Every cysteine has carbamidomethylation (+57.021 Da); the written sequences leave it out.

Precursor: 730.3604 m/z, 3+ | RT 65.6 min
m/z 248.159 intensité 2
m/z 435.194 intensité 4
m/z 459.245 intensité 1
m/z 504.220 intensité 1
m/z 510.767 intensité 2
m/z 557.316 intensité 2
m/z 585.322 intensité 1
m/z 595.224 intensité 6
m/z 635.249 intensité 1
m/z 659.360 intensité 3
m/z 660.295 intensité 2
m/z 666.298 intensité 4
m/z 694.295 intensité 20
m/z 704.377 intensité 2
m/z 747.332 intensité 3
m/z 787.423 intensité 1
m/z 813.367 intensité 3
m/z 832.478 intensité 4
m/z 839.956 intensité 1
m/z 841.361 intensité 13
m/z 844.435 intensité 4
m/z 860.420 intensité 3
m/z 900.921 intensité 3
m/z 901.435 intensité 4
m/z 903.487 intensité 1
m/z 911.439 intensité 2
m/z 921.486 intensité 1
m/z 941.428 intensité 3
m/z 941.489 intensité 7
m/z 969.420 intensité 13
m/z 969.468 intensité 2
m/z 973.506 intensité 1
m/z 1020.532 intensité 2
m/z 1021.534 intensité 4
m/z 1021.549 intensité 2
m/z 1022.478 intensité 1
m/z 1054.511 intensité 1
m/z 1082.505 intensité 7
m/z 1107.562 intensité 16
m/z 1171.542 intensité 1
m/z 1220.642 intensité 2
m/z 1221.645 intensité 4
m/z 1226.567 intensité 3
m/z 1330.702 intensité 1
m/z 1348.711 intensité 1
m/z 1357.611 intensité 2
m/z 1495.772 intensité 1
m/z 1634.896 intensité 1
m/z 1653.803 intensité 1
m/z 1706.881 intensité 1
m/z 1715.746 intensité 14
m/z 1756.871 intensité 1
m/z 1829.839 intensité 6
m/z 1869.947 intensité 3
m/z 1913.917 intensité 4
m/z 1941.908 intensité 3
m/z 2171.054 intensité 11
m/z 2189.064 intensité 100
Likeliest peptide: RYDCVFQLSGMKDDIITK - 99%
Modifications: only the fixed ones; Elemental formula: C95H153N25O30S2; Calculated mass: 2188.0657 Da; Precursor mass error: -2.9 ppm; Matched intensity: 74%; Bonds covered: 12 of 17; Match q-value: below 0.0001; From protein: Major histocompatibility complex class I-related gene protein-like (LOC116046343, A0A8C9X6Z4); Location: 599-616; Neutral mass: 2188.059 Da
Explained peaks:
parent	2189.064
b5	694.295
y10	1107.562
b14	1715.746
b6	841.361
b7	969.420
b8	1082.505
b4	595.224
b3	435.194
a5	666.298
a16	1913.917
y7	832.478
a6	813.367
b16	1941.908
b10	1226.567
a7	941.428
y11	1220.642
y6	704.377
y2	248.159
y9 2+	510.767
b11	1357.611
y9	1020.532
y12-H2O	1330.702
a8	1054.511
y13	1495.772
y12	1348.711

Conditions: The enzyme used for digestion was trypsin. Instrument = timsTOF Pro.